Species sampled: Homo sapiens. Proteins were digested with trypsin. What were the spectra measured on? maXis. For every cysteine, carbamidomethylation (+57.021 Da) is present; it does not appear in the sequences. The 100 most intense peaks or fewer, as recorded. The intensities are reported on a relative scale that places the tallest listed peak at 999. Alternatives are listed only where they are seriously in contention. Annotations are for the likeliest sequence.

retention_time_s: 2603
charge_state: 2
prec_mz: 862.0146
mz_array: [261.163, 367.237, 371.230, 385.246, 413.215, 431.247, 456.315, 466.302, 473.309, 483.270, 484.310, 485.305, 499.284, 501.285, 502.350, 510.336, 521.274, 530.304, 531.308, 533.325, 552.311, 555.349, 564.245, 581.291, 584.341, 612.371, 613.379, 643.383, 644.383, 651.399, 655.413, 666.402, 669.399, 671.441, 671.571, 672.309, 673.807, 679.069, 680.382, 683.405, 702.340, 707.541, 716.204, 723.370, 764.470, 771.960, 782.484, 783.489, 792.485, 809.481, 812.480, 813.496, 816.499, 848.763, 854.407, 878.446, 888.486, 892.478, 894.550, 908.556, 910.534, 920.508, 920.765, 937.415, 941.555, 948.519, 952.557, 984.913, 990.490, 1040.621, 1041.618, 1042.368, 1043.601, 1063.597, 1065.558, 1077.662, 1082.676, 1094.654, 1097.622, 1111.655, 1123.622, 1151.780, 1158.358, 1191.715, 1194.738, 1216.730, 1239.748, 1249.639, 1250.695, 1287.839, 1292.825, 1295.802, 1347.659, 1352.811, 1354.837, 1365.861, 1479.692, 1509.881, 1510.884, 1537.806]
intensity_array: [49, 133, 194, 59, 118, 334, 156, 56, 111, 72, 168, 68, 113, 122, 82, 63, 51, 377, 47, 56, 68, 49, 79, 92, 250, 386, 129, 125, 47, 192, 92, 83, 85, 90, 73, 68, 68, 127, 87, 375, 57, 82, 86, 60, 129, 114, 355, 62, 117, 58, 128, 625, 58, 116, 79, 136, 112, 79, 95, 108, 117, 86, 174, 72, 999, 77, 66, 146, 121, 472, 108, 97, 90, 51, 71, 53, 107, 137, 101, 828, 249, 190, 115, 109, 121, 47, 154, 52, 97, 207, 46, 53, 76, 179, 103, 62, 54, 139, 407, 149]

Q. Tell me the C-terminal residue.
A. R, that is, arginine.

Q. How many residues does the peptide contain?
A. 17 amino acid residues.

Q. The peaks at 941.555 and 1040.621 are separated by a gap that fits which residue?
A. The gap comes to 99.066. The residue that fits is valine (V), residue mass 99.068.

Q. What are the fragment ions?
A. 530.304 y5, 643.383 y6, 813.496 y8, 941.555 y9, 1040.621 y10, 1111.655 y11, 1352.811 y13, 1510.884 y15, 812.480 y16++, 371.230 b4, 484.310 b5, 612.371 b6, 683.405 b7, 782.484 b8, 910.534 b9, 466.302 b5-H2O, 764.470 b8-H2O, 1063.597 b11-NH3, 456.315 a5, 655.413 a7, 385.246 LSAL internal, 531.308 y5 M+1, 613.379 b6 M+1, 644.383 y6 M+1, 783.489 b8 M+1, 1041.618 y10 M+1

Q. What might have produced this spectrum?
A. VLSALQAVQGLLVAQGR (prob. 99%)

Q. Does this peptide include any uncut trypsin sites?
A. It has none.

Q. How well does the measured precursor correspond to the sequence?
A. Compared with the calculated m/z (862.0149), the error amounts to -0.3 ppm.